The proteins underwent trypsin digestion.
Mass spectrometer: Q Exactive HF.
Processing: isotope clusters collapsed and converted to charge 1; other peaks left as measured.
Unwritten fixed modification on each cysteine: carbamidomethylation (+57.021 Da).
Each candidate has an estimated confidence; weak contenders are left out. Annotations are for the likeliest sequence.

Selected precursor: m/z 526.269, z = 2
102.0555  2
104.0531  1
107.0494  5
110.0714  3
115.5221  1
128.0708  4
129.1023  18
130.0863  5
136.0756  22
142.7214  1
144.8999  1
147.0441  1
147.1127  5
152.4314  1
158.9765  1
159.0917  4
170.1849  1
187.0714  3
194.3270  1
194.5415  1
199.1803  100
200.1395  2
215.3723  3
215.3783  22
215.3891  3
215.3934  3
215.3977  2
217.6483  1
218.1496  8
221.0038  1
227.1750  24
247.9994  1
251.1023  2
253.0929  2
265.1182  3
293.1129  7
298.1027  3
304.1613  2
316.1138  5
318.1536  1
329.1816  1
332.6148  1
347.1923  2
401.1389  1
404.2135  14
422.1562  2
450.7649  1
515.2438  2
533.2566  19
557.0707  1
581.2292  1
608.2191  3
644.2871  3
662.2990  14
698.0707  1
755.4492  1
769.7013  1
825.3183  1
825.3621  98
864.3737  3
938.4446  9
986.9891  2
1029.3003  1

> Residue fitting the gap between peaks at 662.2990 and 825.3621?
Difference 163.0631, in line with tyrosine (Y) (residue mass 163.0633).

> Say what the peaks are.
Imm-E 102.0555 | y1-H2O 129.1023 | y1-NH3 130.0863 | Imm-Y 136.0756 | y1 147.1127 | internal EG 187.0714 | a2 199.1803 | y2-H2O 200.1395 | y2 218.1496 | b2 227.1750 | internal YE-CO 265.1182 | internal YE 293.1129 | internal EEG-H2O 298.1027 | internal EEG 316.1138 | y3-H2O 329.1816 | y3 347.1923 | y4 404.2135 | internal YEE 422.1562 | y5-H2O 515.2438 | y5 533.2566 | y6-H2O 644.2871 | y6 662.2990 | y7 825.3621 | y8 938.4446

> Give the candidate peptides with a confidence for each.
1. LIYEEGEAK, probability 99%

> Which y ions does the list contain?
y1, y2, y3, y4, y5, y6, y7 and y8.

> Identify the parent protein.
Succinate dehydrogenase flavoprotein subunit (frdA, P73479), residues 161 to 169.